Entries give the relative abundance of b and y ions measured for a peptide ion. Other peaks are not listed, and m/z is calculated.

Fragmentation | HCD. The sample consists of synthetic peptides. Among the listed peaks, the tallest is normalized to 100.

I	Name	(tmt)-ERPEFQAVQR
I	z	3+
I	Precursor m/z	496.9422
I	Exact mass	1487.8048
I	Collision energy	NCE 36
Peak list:
175.12 (75) "y1"; 258.16 (25) "b2 2+"; 303.18 (12) "y2"; 359.21 (12) "b1"; 371.21 (31) "b4 2+"; 402.25 (19) "y3"
444.74 (12) "b5 2+"; 473.28 (75) "y4"; 508.77 (75) "b6 2+"; 544.29 (100) "b7 2+"; 565.81 (12) "y9 2+"; 593.82 (56) "b8 2+"
601.34 (38) "y5"; 657.85 (31) "b9 2+"; 748.41 (44) "y6"; 877.45 (6) "y7"; 974.51 (38) "y8"; 1087.57 (12) "b7"
$$$$

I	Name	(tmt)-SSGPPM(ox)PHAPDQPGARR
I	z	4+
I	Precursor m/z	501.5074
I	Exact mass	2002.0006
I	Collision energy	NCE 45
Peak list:
175.12 (22) "y1"; 278.67 (5) "y5 2+"; 317.20 (3) "b1"; 342.70 (8) "y6 2+"; 368.86 (1) "y10 3+"; 401.21 (1) "y11 3+"
404.23 (11) "b2"; 448.74 (5) "y8 2+"; 459.28 (2) "y4"; 461.26 (100) "b3"; 484.26 (6) "y9 2+"; 552.79 (3) "y10 2+"
556.33 (5) "y5"; 558.31 (7) "b4"; 601.31 (2) "y11 2+"; 655.36 (2) "b5"; 684.39 (6) "y6"; 723.36 (2) "y13 2+"
802.40 (3) "b6"; 896.47 (5) "y8"; 967.51 (2) "y9"
$$$$

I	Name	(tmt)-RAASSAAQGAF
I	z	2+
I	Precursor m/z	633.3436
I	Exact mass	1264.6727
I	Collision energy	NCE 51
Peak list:
166.09 (100) "y1"; 237.12 (8) "y2"; 351.71 (41) "b5 2+"; 386.27 (21) "b1"; 387.23 (51) "b6 2+"; 422.75 (26) "b7 2+"
457.31 (4) "b2"; 486.77 (16) "b8 2+"; 528.35 (4) "b3"; 615.38 (7) "b4"; 702.41 (32) "b5"; 773.45 (42) "b6"
844.48 (27) "b7"
$$$$

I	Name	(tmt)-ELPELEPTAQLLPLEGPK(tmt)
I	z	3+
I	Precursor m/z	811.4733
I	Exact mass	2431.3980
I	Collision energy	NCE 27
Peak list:
376.28 (1) "y1"; 435.27 (8) "y6 2+"; 472.30 (1) "b2"; 473.33 (2) "y2"; 491.81 (1) "y7 2+"; 530.35 (5) "y3"
659.39 (2) "y4"; 698.39 (1) "b4"; 746.95 (1) "y12 2+"; 772.48 (1) "y5"; 811.47 (100) "y13 2+"; 869.53 (21) "y6"
940.52 (11) "b6"; 982.61 (2) "y7"; 1095.70 (1) "y8"; 1138.62 (1) "b8"; 1209.66 (1) "b9"; 1337.71 (1) "b10"
1450.80 (1) "b11"; 1563.88 (1) "b12"
$$$$

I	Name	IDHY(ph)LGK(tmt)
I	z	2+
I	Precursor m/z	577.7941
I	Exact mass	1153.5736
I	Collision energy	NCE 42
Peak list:
366.18 (58) "b3"; 376.28 (45) "y1"; 433.30 (100) "y2"; 463.74 (35) "y5 2+"; 521.25 (13) "y6 2+"; 546.38 (96) "y3"
609.21 (15) "b4"; 789.41 (45) "y4"; 926.47 (2) "y5"
$$$$

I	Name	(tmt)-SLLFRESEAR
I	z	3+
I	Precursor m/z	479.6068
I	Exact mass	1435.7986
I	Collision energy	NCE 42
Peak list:
175.12 (65) "y1"; 246.16 (100) "y2"; 317.20 (45) "b1"; 374.19 (2) "y6 2+"; 375.20 (6) "y3"; 423.77 (9) "b5 2+"
430.29 (80) "b2"; 447.73 (3) "y7 2+"; 462.23 (25) "y4"; 488.29 (5) "b6 2+"; 504.27 (4) "y8 2+"; 531.81 (8) "b7 2+"
543.37 (45) "b3"; 560.81 (4) "y9 2+"; 591.27 (22) "y5"; 596.33 (16) "b8 2+"; 631.85 (4) "b9 2+"; 690.44 (6) "b4"
1007.53 (3) "y8"
$$$$

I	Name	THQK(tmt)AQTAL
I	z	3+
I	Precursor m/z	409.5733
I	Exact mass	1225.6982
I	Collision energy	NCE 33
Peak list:
132.10 (92) "y1"; 203.14 (26) "y2"; 239.11 (100) "b2"; 362.72 (76) "b4 2+"; 367.17 (25) "b3"; 398.24 (97) "b5 2+"
462.27 (77) "b6 2+"; 512.79 (50) "b7 2+"; 548.31 (16) "b8 2+"
$$$$

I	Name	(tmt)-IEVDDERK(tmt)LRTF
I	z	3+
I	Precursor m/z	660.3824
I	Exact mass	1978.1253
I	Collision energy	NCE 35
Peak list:
166.09 (1) "y1"; 343.25 (7) "b1"; 472.30 (7) "b2"; 525.34 (10) "y6 2+"; 536.32 (2) "y4"; 543.79 (1) "b7 2+"
571.37 (3) "b3"; 589.86 (100) "y7 2+"; 647.38 (29) "y8 2+"; 686.39 (20) "b4"; 754.43 (4) "y10 2+"; 801.42 (42) "b5"
818.95 (3) "y11 2+"; 930.46 (1) "b6"
$$$$

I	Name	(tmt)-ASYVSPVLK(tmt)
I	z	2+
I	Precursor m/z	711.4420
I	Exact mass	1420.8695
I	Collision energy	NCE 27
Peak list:
301.21 (48) "b1"; 376.28 (62) "y1"; 388.24 (21) "b2"; 489.36 (24) "y2"; 551.30 (52) "b3"; 650.37 (91) "b4"
685.48 (100) "y4"; 737.40 (82) "b5"; 772.51 (82) "y5"; 871.58 (32) "y6"; 933.52 (21) "b7"; 1034.64 (16) "y7"
1046.61 (31) "b8"; 1121.68 (27) "y8"
$$$$

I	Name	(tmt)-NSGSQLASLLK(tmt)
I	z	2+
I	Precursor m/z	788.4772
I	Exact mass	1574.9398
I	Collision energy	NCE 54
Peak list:
344.21 (100) "b1"; 376.28 (73) "y1"; 431.25 (48) "b2"; 488.27 (57) "b3"; 489.36 (23) "y2"; 575.30 (74) "b4"
602.44 (6) "y3"; 689.48 (5) "y4"; 703.36 (92) "b5"; 816.44 (29) "b6"; 887.48 (15) "b7"; 974.51 (7) "b8"
$$$$

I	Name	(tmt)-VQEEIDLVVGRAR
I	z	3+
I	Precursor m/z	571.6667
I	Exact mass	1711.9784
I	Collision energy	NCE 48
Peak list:
175.12 (58) "y1"; 230.14 (6) "y4 2+"; 246.16 (24) "y2"; 279.68 (12) "y5 2+"; 329.24 (86) "b1"; 385.75 (63) "y7 2+"
443.27 (15) "y8 2+"; 457.30 (99) "b2"; 459.28 (22) "y4"; 499.81 (5) "y9 2+"; 558.35 (71) "y5"; 564.33 (3) "y10 2+"
586.34 (100) "b3"; 657.42 (15) "y6"; 692.88 (1) "y12 2+"; 715.38 (91) "b4"; 770.50 (10) "y7"; 828.47 (10) "b5"
885.53 (5) "y8"; 943.49 (54) "b6"; 998.61 (2) "y9"; 1056.58 (4) "b7"; 1155.65 (1) "b8"
$$$$

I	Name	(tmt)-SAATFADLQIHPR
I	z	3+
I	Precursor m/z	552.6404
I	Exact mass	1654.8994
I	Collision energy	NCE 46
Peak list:
175.12 (52) "y1"; 205.12 (2) "y3 2+"; 272.17 (74) "y2"; 317.20 (19) "b1"; 388.24 (50) "b2"; 409.23 (26) "y3"
459.28 (77) "b3"; 522.31 (32) "y4"; 560.32 (100) "b4"; 650.37 (25) "y5"; 707.39 (26) "b5"; 763.46 (18) "y6"
778.43 (10) "b6"; 878.48 (13) "y7"; 893.46 (41) "b7"; 949.52 (7) "y8"
$$$$

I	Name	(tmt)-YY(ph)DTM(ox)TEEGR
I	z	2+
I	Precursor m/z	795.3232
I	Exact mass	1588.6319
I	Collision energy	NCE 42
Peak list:
175.12 (100) "y1"; 232.14 (69) "y2"; 361.18 (39) "y3"; 393.23 (31) "b1"; 490.23 (37) "y4"; 591.27 (16) "y5"
636.26 (22) "b2"; 751.29 (55) "b3"; 852.34 (26) "b4"
$$$$

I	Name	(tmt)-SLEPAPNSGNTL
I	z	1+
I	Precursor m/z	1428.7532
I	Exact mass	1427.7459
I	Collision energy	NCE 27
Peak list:
317.20 (5) "b1"; 430.29 (14) "b2"; 559.33 (83) "b3"; 656.38 (9) "b4"; 702.34 (67) "y7"; 727.42 (100) "b5"
773.38 (3) "y8"; 824.47 (3) "b6"; 870.43 (100) "y9"; 938.51 (18) "b7"; 999.47 (14) "y10"; 1025.55 (18) "b8"
1082.57 (9) "b9"; 1112.56 (7) "y11"; 1196.61 (21) "b10"; 1297.66 (18) "b11"
$$$$